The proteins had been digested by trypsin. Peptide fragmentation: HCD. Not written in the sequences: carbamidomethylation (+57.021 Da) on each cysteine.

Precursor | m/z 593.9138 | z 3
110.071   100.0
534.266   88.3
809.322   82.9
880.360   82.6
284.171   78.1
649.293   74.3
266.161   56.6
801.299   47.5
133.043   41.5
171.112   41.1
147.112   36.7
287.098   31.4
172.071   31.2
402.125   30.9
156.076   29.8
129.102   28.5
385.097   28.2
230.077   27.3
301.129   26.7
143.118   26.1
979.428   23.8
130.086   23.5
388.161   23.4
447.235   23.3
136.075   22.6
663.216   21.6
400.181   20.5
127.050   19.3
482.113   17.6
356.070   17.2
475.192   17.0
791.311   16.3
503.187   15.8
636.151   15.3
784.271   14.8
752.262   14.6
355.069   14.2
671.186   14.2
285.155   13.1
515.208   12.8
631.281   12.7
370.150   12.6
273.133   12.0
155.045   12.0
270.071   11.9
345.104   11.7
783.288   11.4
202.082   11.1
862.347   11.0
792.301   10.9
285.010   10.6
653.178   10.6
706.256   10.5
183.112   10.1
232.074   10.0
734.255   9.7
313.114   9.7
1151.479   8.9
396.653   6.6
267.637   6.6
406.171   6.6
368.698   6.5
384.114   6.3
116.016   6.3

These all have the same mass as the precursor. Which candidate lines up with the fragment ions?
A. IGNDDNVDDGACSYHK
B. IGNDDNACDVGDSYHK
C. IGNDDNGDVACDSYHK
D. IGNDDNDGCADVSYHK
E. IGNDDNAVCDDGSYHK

Option C.

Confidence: 99%
Marked peaks: 110.071: Imm-H; 129.102: y1-H2O; 130.086: y1-NH3; 133.043: Imm-C(cam); 136.075: Imm-Y; 143.118: a2; 147.112: y1; 171.112: b2; 172.071: GN internal; 202.082: ND-CO internal; 230.077: ND internal; 232.074: AC internal; 266.161: y2-H2O; 267.637: y4++; 273.133: YH-CO internal; 284.171: y2; 285.155: b3; 287.098: GND internal; 301.129: YH internal; 345.104: NDD internal; 370.150: SYH-H2O internal; 388.161: SYH internal; 396.653: y6-NH3++; 400.181: b4; 402.125: GNDD internal; 447.235: y3; 503.187: DSYH internal; 515.208: b5; 534.266: y4; 631.281: y5-H2O; 649.293: y5; 783.288: b8-H2O; 784.271: b8-NH3; 791.311: y6-H2O; 792.301: y6-NH3; 801.299: b8; 809.322: y6; 862.347: y7-H2O; 880.360: y7; 979.428: y8; 1151.479: y10